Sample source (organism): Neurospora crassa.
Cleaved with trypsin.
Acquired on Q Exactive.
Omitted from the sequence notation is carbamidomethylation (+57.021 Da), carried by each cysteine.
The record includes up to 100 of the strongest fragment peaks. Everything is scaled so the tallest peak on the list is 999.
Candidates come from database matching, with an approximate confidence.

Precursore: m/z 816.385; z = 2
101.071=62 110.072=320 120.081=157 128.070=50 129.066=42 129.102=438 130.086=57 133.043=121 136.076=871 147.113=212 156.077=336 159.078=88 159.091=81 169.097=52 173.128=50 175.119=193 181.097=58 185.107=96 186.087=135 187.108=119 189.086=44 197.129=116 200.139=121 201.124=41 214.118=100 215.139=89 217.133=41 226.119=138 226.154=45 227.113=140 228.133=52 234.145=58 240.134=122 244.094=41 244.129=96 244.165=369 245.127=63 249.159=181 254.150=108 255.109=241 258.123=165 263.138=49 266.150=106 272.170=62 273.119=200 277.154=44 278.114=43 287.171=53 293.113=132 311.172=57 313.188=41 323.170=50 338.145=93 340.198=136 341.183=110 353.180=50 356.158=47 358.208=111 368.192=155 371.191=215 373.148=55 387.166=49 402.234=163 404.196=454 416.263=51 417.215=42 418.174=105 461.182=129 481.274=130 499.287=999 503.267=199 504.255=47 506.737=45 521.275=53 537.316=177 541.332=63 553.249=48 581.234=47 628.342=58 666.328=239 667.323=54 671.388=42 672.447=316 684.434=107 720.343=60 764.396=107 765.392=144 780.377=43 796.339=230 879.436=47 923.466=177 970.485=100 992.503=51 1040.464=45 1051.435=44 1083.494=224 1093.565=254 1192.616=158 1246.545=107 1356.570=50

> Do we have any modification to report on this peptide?
None.

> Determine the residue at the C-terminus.
Lysine (K).

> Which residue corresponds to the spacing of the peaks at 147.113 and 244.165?
The separation is 97.052, consistent with proline (P) at residue mass 97.053.

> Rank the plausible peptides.
AGGSLYCSAVYVCPK
Assignment confidence: 99%

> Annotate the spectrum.
147.113 = y1+ | 244.165 = y2+ | 404.196 = y3+ | 503.267 = y4+ | 666.328 = y5+ | 765.392 = y6+ | 923.466 = y8+ | 1083.494 = y9+ | 129.066 = b2+ | 186.087 = b3+ | 273.119 = b4+ | 129.102 = y1-H2O+ | 130.086 = y1-NH3+ | 226.154 = y2-H2O+ | 387.166 = y3-NH3+ | 255.109 = b4-H2O+ | 368.192 = b5-H2O+ | 101.071 = a2+ | 418.174 = CSAV internal | 133.043 = imm C(cam) | 136.076 = imm Y